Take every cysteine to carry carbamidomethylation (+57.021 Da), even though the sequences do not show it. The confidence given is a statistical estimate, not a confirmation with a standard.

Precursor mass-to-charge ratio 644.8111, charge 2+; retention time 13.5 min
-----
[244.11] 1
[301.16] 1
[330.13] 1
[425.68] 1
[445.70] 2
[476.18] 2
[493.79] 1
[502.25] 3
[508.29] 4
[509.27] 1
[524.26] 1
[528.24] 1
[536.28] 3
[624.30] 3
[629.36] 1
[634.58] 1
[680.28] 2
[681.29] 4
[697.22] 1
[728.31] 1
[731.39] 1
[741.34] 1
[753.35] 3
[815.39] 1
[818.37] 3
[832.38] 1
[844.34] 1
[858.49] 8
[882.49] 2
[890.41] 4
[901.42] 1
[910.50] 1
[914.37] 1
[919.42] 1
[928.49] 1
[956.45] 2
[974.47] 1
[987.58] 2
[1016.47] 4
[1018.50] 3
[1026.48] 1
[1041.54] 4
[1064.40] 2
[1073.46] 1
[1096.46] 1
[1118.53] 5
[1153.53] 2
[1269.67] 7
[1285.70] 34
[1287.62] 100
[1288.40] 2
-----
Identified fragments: 624.30 -> y6, 753.35 -> y7 +E, 890.41 -> y8 +H, 445.70 -> y8++, 502.25 -> y9++ +L, 1118.53 -> y10 +D, 536.28 -> b5, 956.45 -> b9, 508.29 -> a5
Plausible peptides: {"AVDLHEYGAASR": 0.90}
Precursor mass error: -10.2 ppm
Share of listed intensity explained: 12%
Bonds covered: 6 of 11
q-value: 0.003
Taxon: Periconia digitata
Peptide ends: one end was not made by the enzyme
Stretches of unproven order: A1-V2, Y7-A9, A10-R12

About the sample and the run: The material is from Periconia digitata. Conditions of this sample: strain: Y3 (CNCM I-4278); material: mycelium. Digestion protease: trypsin. Source instrument: timsTOF Pro.